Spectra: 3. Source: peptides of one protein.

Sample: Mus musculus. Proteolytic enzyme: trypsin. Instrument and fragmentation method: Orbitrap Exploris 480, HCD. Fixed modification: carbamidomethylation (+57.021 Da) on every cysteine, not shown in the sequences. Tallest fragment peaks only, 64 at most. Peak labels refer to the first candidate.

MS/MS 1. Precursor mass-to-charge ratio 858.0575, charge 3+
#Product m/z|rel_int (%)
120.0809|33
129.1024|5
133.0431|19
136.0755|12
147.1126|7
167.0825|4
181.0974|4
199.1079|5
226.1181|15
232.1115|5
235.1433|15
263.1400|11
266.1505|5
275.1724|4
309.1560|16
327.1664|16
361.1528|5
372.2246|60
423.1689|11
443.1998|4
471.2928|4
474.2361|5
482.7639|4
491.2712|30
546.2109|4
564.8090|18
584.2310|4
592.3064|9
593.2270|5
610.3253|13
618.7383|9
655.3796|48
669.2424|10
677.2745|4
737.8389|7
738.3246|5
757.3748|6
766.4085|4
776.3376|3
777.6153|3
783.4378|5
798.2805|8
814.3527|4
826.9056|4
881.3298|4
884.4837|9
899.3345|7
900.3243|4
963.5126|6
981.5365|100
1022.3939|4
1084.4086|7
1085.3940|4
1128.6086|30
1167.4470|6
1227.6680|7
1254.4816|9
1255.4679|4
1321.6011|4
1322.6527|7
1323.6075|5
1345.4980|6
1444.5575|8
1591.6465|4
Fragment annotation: 147.1126 y_1; 275.1724 y_2; 372.2246 y_3; 471.2928 y_4; 655.3796 y_6; 783.4378 y_7; 884.4837 y_8; 981.5365 y_9; 491.2712 y_9++; 1128.6086 y_10; 564.8090 y_10++; 1227.6680 y_11; 263.1400 b_2; 423.1689 b_3; 669.2424 b_5; 798.2805 b_6; 899.3345 b_7; 1084.4086 b_9; 1345.4980 b_11; 1444.5575 b_12; 1591.6465 b_13; 129.1024 y_1-H2O; 766.4085 y_7-NH3; 482.7639 y_9-NH3++; 881.3298 b_7-H2O; 1167.4470 b_10-H2O; 235.1433 a_2; 181.0974 int. PT-H2O; 199.1079 int. PT; 226.1181 int. QP; 309.1560 int. PTQ-H2O; 327.1664 int. PTQ; 361.1528 int. TCV; 474.2361 int. FPTQ; 610.3253 int. PTQPSV; 120.0809 immonium F; 133.0431 immonium C(cam); 136.0755 immonium Y
Best candidate: VYCN(deam)METGQTCVFPTQPSVPQK
Estimated confidence: 95%
Runners-up: n/a

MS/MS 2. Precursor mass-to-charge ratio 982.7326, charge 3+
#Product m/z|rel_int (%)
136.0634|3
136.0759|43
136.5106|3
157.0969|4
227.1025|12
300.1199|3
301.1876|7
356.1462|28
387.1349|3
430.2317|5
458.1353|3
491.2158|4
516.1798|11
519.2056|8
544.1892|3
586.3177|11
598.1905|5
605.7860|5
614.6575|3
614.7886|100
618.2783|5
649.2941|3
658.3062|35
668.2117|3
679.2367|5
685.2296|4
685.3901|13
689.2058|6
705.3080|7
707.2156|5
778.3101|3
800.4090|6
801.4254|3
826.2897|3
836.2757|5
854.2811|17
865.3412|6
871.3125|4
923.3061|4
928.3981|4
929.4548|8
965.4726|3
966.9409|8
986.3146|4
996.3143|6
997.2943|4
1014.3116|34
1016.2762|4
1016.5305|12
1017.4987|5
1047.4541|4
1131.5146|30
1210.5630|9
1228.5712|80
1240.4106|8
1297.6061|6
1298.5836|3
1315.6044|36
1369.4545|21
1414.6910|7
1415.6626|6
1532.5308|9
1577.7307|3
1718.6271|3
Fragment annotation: 301.1876 y_3; 430.2317 y_4; 586.3177 y_6; 685.3901 y_7; 800.4090 y_8; 929.4548 y_9; 1131.5146 y_11; 1228.5712 y_12; 614.7886 y_12++; 1315.6044 y_13; 658.3062 y_13++; 1577.7307 y_15; 966.9409 y_18++; 707.2156 b_6; 854.2811 b_7; 1014.3116 b_8; 1240.4106 b_10; 1369.4545 b_11; 1532.5308 b_12; 1718.6271 b_14; 1210.5630 y_12-H2O; 605.7860 y_12-H2O++; 1297.6061 y_13-H2O; 1298.5836 y_13-NH3; 649.2941 y_13-H2O++; 458.1353 b_4-H2O; 689.2058 b_6-H2O; 836.2757 b_7-H2O; 996.3143 b_8-H2O; 826.2897 a_7; 986.3146 a_8; 157.0969 int. VG; 227.1025 int. PE; 300.1199 int. SPN(deam); 356.1462 int. PEE; 387.1349 int. CPE; 516.1798 int. CPEE; 519.2056 int. PEEY; 544.1892 int. PN(deam)SED; 618.2783 int. PEEYV; 705.3080 int. PEEYVS; 136.0759 immonium Y
Best candidate: EGECCAFCPEEYVSPN(deam)SEDVGVEGPK
Estimated confidence: 98%
Runners-up: n/a

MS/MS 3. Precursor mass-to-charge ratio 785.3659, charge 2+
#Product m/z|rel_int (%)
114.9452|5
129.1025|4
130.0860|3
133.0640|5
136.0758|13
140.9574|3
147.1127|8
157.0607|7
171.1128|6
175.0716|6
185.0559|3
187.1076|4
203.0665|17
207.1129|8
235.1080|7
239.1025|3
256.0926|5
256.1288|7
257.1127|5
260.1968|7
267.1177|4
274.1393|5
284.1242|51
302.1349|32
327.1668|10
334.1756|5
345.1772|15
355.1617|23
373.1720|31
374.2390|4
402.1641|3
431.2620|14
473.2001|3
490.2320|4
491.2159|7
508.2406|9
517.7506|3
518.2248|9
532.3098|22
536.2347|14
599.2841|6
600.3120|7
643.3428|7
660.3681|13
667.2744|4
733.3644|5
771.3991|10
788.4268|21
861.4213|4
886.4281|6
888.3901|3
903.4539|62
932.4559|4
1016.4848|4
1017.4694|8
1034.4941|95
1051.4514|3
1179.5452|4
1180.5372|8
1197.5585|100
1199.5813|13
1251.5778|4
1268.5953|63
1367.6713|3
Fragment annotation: 147.1127 y_1; 260.1968 y_2; 374.2390 y_3; 431.2620 y_4; 532.3098 y_5; 660.3681 y_6; 788.4268 y_7; 903.4539 y_8; 1034.4941 y_9; 517.7506 y_9++; 1197.5585 y_10; 599.2841 y_10++; 1268.5953 y_11; 1367.6713 y_12; 203.0665 b_2; 302.1349 b_3; 373.1720 b_4; 536.2347 b_5; 667.2744 b_6; 129.1025 y_1-H2O; 130.0860 y_1-NH3; 643.3428 y_6-NH3; 771.3991 y_7-NH3; 886.4281 y_8-NH3; 1016.4848 y_9-H2O; 1017.4694 y_9-NH3; 1179.5452 y_10-H2O; 1180.5372 y_10-NH3; 1251.5778 y_11-NH3; 185.0559 b_2-H2O; 284.1242 b_3-H2O; 355.1617 b_4-H2O; 518.2248 b_5-H2O; 175.0716 a_2; 274.1393 a_3; 345.1772 a_4; 508.2406 a_5; 171.1128 int. VA; 187.1076 int. SV; 207.1129 int. AY-CO; 235.1080 int. AY; 334.1756 int. VAY; 473.2001 int. DQQT; 136.0758 immonium Y
Best candidate: N(deam)SVAYMDQQTGNLK
Estimated confidence: 99%
Runners-up: n/a

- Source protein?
  Collagen alpha-1(I) chain (Col1a1, P11087).

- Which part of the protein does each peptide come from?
  EGECCAFCPEEYVSPNSEDVGVEGPK (79-104), VYCNMETGQTCVFPTQPSVPQK (1278-1299), NSVAYMDQQTGNLK (1361-1374).

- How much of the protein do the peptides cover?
  Sequence coverage: 62/1453 residues, 4%.